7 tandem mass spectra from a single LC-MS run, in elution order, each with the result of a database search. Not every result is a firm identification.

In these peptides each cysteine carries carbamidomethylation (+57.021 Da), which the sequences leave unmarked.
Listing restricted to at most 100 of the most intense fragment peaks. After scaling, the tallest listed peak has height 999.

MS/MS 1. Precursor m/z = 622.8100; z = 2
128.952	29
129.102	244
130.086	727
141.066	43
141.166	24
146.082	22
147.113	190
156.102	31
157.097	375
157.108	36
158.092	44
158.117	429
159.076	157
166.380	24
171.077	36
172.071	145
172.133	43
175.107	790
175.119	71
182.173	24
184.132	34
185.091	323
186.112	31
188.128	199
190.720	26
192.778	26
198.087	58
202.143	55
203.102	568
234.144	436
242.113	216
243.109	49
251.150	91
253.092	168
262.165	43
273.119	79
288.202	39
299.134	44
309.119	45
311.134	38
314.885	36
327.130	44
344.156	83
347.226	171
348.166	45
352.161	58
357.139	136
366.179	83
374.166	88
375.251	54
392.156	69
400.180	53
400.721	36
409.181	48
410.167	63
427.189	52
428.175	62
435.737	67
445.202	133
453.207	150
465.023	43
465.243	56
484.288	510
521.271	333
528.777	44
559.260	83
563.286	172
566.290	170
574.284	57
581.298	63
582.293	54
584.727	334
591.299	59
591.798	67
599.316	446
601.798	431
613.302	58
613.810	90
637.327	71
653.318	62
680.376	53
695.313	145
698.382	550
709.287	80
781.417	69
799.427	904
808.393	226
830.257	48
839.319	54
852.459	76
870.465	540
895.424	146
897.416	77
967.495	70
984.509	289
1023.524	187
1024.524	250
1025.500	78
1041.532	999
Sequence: TTGNATVDHLSK as its M+1 isotope [90%]
Backbone bonds with an ion: 10 of 11
Protein match: E3 ubiquitin-protein ligase RING1 (RING1, Q06587)
Order not fixed by the main ion series: none
Ions assigned: 129.10: y1-H2O+ | 130.09: y1-NH3+ | 141.07: internal-TG-H2O | 147.11: y1+ | 159.08: internal-TG | 172.07: internal-GN | 175.11: a2+ | 185.09: b2-H2O+ | 203.10: b2+ | 234.14: y2+ | 242.11: b3-H2O+ | 243.11: internal-GNA | 251.15: internal-HL | 253.09: internal-DH | 273.12: internal-TGN | 344.16: internal-TGNA | 347.23: y3+ | 352.16: internal-VDH | 357.14: b4-NH3+ | 366.18: internal-DHL | 374.17: b4+ | 427.19: b5-H2O+ | 428.18: b5-NH3+ | 435.74: y8++ | 445.20: b5+ | 453.21: internal-TVDH | 465.24: internal-VDHL | 484.29: y4+ | 521.27: y10++ | 563.29: y11-NH3++ | 581.30: y5-H2O+ | 582.29: y5-NH3+ | 599.32: y5+ | 613.30: parent-H2O++ | 613.81: parent-NH3++ | 680.38: y6-H2O+ | 698.38: y6+ | 781.42: y7-H2O+ | 799.43: y7+ | 852.46: y8-H2O+ | 870.47: y8+ | 897.42: b9+ | 967.50: y9-NH3+ | 984.51: y9+ | 1023.52: y10-H2O+ | 1024.52: y10-H2O+ 13C | 1041.53: y10+

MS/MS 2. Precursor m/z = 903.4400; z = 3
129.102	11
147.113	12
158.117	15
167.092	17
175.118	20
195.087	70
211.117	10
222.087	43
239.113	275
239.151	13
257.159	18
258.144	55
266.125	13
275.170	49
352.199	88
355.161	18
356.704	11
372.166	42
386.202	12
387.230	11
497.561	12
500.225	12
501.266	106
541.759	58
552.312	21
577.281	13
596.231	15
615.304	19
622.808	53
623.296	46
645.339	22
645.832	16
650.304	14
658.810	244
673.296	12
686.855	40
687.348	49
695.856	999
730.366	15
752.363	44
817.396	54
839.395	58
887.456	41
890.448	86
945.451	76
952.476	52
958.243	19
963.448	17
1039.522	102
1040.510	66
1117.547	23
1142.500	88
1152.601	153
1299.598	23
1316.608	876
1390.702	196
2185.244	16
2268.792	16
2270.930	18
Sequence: QGFGN[+0.9840]LPICMAKTHLSLSHNPEQK [65%] / Q[+0.9840]GFGNLPICMAKTHLSLSHNPEQK [20%]
Too few site-determining ions to place the modification firmly.
Protein match: C-1-tetrahydrofolate synthase, cytoplasmic (MTHFD1, P11586)
Ions assigned for the leading candidate: 129.10: y1-H2O+ | 147.11: y1+ | 211.12: internal-TH-CO | 239.11: internal-TH | 257.16: y2-H2O+ | 258.14: y2-NH3+ | 275.17: y2+ | 352.20: internal-THL | 355.16: internal-PEQ | 372.17: b4-H2O+ | 386.20: y3-H2O+ | 501.27: y4+ | 615.30: y5+ | 645.34: y11++ | 686.86: y12-H2O++ | 687.35: y12-NH3++ | 695.86: y12++ | 752.36: y6+ | 839.40: y7+ | 952.48: y8+ | 1039.52: y9+ | 1152.60: y10+ | 1390.70: y12+

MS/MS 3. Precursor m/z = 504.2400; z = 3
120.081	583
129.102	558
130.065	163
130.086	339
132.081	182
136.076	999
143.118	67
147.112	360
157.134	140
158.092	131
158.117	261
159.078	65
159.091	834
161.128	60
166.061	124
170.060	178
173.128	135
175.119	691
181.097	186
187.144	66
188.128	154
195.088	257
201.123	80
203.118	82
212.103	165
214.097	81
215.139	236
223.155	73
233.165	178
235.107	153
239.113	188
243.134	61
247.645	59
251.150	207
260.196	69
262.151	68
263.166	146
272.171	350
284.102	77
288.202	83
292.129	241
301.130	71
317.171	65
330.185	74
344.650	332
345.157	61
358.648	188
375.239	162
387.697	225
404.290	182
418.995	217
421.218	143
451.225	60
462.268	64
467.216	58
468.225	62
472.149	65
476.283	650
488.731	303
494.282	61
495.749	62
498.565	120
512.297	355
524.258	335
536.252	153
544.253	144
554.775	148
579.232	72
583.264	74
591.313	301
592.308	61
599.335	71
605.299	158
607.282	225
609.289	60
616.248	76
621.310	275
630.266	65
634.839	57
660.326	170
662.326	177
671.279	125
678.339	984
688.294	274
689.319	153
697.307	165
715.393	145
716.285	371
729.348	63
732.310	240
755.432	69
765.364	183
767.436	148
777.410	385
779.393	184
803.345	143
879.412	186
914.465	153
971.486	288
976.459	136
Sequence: WNTHGHVSDTSIR as its M+1 isotope [90%]
Backbone bonds with an ion: 12 of 12
Protein match: Gamma-tubulin complex component 6 (TUBGCP6, Q96RT7)
Order not fixed by the main ion series: none
Ions assigned: 158.09: y1-NH3+ | 159.09: W immonium | 175.12: y1+ | 284.10: b2-NH3+ | 288.20: y2+ | 301.13: b2+ | 358.65: b6-NH3++ | 375.24: y3+ | 476.28: y4+ | 554.78: y10++ | 579.23: b5-NH3+ | 591.31: y5+ | 605.30: y11++ | 660.33: y6-H2O+ | 662.33: y12++ | 678.34: y6+ | 716.29: b6-NH3+ | 777.41: y7+ | 914.47: y8+ | 971.49: y9+

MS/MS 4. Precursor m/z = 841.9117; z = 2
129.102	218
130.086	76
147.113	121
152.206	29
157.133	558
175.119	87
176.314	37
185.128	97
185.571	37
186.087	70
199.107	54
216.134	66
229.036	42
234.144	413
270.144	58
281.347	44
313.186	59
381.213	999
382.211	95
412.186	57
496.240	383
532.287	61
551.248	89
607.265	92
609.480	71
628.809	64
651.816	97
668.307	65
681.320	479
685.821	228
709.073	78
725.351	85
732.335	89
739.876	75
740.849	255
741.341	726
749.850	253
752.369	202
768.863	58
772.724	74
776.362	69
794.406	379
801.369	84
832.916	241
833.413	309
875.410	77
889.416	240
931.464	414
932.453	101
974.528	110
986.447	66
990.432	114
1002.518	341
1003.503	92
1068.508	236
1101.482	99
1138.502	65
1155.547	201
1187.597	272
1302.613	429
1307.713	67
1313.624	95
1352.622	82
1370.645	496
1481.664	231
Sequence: AIQGGTSHHLGQN[+0.9840]FSK [99%]
Backbone bonds with an ion: 13 of 15
Protein match: Bifunctional glutamate/proline--tRNA ligase (EPRS1, P07814)
Order not fixed by the main ion series: A1-I2, G11-Q12
Ions assigned: 129.10: y1-H2O+ | 130.09: y1-NH3+ | 147.11: y1+ | 157.13: a2+ | 185.13: b2+ | 186.09: internal-QG | 216.13: y2-H2O+ | 234.14: y2+ | 313.19: b3+ | 381.21: y3+ | 496.24: y4+ | 607.27: y5-NH3+ | 628.81: y11++ | 651.82: b13++ | 681.32: y6+ | 685.82: y13++ | 725.35: b14++ | 740.85: y14-H2O++ | 741.34: y14-NH3++ | 749.85: y14++ | 752.37: b8+ | 768.86: b15++ | 794.41: y7+ | 832.92: parent-H2O++ | 833.41: parent-NH3++ | 889.42: b9+ | 931.46: y8+ | 1002.52: b10+ | 1068.51: y9+ | 1155.55: y10+ | 1187.60: b12+ | 1302.61: b13+ | 1313.62: y12+ | 1352.62: y13-H2O+ | 1370.65: y13+ | 1481.66: y14-NH3+

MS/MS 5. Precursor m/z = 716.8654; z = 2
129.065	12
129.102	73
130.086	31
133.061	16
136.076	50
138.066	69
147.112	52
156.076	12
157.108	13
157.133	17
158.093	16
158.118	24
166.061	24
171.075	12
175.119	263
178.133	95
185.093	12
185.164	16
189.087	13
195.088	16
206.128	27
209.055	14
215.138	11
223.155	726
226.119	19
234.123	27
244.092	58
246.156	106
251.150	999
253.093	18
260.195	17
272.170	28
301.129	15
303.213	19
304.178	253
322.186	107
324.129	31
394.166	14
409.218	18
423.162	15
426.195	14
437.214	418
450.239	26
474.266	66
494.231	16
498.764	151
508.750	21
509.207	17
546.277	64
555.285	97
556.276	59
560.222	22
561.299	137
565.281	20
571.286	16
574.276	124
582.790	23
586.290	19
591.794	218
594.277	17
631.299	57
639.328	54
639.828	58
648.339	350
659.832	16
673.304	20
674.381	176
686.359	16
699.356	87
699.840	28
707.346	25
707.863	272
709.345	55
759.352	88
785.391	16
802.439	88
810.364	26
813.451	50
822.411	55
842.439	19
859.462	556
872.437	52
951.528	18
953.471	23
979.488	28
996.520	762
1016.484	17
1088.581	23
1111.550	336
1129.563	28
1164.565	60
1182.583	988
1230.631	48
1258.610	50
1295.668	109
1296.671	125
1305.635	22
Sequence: HLADHGQLSGIQ[+0.9840]R [99%]
Backbone bonds with an ion: 12 of 12
Protein match: Small ribosomal subunit protein uS14m (MRPS14, O60783)
Order not fixed by the main ion series: none
Ions assigned: 157.11: y1-H2O+ | 158.09: y1-NH3+ | 175.12: y1+ | 195.09: internal-HG | 223.16: a2+ | 251.15: b2+ | 253.09: internal-DH | 304.18: b3-H2O+ | 322.19: b3+ | 324.13: internal-ADH | 409.22: a4+ | 437.21: b4+ | 474.27: y4+ | 498.76: y9++ | 508.75: b10++ | 546.28: a5+ | 556.28: y10++ | 561.30: y5+ | 574.28: b5+ | 582.79: y11-H2O++ | 591.79: y11++ | 631.30: b6+ | 639.33: y12-H2O++ | 639.83: y12-NH3++ | 648.34: y12++ | 674.38: y6+ | 707.86: parent-H2O++ | 759.35: b7+ | 802.44: y7+ | 842.44: y8-NH3+ | 859.46: y8+ | 872.44: b8+ | 979.49: y9-NH3+ | 996.52: y9+ | 1016.48: b10+ | 1111.55: y10+ | 1129.56: b11+ | 1164.57: y11-H2O+ | 1182.58: y11+ | 1258.61: b12+ | 1295.67: y12+ | 1296.67: y12+ 13C

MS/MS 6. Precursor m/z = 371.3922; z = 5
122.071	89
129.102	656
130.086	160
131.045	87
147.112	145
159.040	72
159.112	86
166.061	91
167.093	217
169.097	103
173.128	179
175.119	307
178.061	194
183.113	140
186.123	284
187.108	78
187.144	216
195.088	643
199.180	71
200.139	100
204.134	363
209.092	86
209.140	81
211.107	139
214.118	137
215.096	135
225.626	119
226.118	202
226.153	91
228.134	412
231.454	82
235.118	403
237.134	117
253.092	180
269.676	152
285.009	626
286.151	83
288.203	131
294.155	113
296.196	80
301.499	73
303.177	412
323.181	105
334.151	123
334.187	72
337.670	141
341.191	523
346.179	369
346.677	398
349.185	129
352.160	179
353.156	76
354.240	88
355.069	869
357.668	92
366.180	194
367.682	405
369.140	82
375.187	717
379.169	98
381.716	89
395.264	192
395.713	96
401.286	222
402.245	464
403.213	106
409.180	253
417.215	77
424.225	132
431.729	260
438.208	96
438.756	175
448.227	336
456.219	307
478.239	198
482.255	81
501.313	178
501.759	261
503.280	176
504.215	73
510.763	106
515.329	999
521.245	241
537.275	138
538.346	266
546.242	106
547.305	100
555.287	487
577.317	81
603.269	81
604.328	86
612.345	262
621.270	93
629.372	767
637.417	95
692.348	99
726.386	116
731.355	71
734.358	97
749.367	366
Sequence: [+43.0058]-DKPHVNVGTIGHVDHGK [99%]
Backbone bonds with an ion: 13 of 16
Protein match: Elongation factor Tu, mitochondrial (TUFM, P49411)
Order not fixed by the main ion series: K2-H4, V5-N6
Ions assigned: 129.10: y1-H2O+ | 130.09: y1-NH3+ | 131.05: a1+ | 147.11: y1+ | 159.04: b1+ | 186.12: y2-H2O+ | 187.11: y2-NH3+ | 204.13: y2+ | 231.45: y6+++ | 294.16: internal-GHV | 323.18: y3-H2O+ | 334.19: internal-PHV | 337.67: y6-H2O++ | 341.19: y3+ | 346.68: y6++ | 352.16: internal-HVD | 366.18: b3-H2O+ | 367.68: b6++ | 375.19: y7++ | 409.18: internal-GHVD | 417.22: b7++ | 431.73: y8++ | 438.21: y4-H2O+ | 448.23: internal-PHVN | 456.22: y4+ | 482.26: y9++ | 501.76: y10-H2O++ | 504.22: b4-NH3+ | 510.76: y10++ | 521.25: b4+ | 537.28: y5-H2O+ | 555.29: y5+ | 692.35: y6+ | 731.36: y7-H2O+ | 734.36: b6+ | 749.37: y7+

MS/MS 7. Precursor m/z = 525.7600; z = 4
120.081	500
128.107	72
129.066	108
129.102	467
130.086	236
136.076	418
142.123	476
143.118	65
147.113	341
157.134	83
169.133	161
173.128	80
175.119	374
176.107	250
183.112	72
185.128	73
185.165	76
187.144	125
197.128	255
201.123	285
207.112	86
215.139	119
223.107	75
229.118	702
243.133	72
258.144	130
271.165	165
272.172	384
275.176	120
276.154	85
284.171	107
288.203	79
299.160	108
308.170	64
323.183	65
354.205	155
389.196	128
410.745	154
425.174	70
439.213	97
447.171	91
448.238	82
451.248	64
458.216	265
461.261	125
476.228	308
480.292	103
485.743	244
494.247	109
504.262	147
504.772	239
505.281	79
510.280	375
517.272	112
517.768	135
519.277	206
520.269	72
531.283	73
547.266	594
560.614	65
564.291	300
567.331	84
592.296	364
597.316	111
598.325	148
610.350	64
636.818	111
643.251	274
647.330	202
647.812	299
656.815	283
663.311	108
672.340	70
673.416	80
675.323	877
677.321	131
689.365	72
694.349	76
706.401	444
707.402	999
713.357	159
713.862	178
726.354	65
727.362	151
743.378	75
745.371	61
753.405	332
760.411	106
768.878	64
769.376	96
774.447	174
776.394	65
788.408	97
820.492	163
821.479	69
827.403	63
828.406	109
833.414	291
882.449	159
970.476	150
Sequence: RTMSAQIEGGVHGLHSYEK [99%]
Backbone bonds with an ion: 13 of 18
Protein match: Inosine-5'-monophosphate dehydrogenase 1 (IMPDH1, P20839)
Order not fixed by the main ion series: R1-M3, G9-V11, H15-S16
Ions assigned: 129.10: y1-H2O+ | 130.09: y1-NH3+ | 136.08: Y immonium | 147.11: y1+ | 258.14: y2-H2O+ | 276.15: y2+ | 308.17: internal-HGL | 389.20: b3+ | 439.21: y3+ | 458.22: b4-H2O+ | 476.23: b4+ | 485.74: y8++ | 547.27: b5+ | 592.30: y11++ | 647.33: a6+ | 647.81: y12-H2O++ | 656.82: y12++ | 663.31: y5+ | 675.32: b6+ | 713.36: y13++ | 713.86: y13++ 13C | 760.41: a7+ | 768.88: y14-NH3++ | 769.38: y14-NH3++ 13C | 776.39: y6+ | 788.41: b7+ | 833.41: y7+ | 970.48: y8+

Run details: The sample analysed here came from Homo sapiens. Conditions of this sample: run type: fraction series; strain: HEK293; material: cells; dose: 250 µg peptide; fraction: 06. Digested with trypsin. Note that fragmentation was by HCD.